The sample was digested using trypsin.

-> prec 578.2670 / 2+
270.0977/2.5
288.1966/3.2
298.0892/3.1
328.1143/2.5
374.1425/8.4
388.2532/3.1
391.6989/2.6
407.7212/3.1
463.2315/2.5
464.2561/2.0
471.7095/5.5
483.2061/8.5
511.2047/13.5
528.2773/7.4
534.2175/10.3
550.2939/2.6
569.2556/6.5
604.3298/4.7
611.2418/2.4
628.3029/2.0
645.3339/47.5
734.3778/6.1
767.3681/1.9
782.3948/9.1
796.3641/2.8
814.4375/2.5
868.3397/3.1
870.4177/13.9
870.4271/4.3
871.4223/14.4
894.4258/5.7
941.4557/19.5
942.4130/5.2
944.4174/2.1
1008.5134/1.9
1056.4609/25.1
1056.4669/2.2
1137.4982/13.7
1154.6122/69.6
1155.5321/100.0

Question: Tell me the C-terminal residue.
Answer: Arginine, R.

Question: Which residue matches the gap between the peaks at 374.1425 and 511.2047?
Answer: Observed 137.0622, residue mass 137.0589, matched to histidine (H).

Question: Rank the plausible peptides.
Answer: VNC[Carbamidomethyl]HPMEIR (prob. 0.99)

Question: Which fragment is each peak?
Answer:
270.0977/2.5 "unknown"
288.1966/3.2 "y2"
298.0892/3.1 "unknown"
328.1143/2.5 "unknown"
374.1425/8.4 "b3"
388.2532/3.1 "unknown"
391.6989/2.6 "y6^2"
407.7212/3.1 "unknown"
463.2315/2.5 "unknown"
464.2561/2.0 "unknown"
471.7095/5.5 "y7^2"
483.2061/8.5 "a4"
511.2047/13.5 "b4"
528.2773/7.4 "unknown"
534.2175/10.3 "unknown"
550.2939/2.6 "unknown"
569.2556/6.5 "p-H2O^2"
604.3298/4.7 "unknown"
611.2418/2.4 "unknown"
628.3029/2.0 "y5-NH3"
645.3339/47.5 "y5"
734.3778/6.1 "unknown"
767.3681/1.9 "unknown"
782.3948/9.1 "y6"
796.3641/2.8 "unknown"
814.4375/2.5 "unknown"
868.3397/3.1 "b7"
870.4177/13.9 "unknown"
870.4271/4.3 "unknown"
871.4223/14.4 "unknown"
894.4258/5.7 "unknown"
941.4557/19.5 "unknown"
942.4130/5.2 "y7"
944.4174/2.1 "unknown"
1008.5134/1.9 "unknown"
1056.4609/25.1 "unknown"
1056.4669/2.2 "y8"
1137.4982/13.7 "unknown"
1154.6122/69.6 "unknown"
1155.5321/100.0 "p"
Probable co-eluting peptide: VLAHETDGALK (2+, m/z 577.31): 388.2532 is y4; 550.2939 is b5; 604.3298 is y6; 870.4271 is y8; 894.4258 is b9; 941.4557 is y9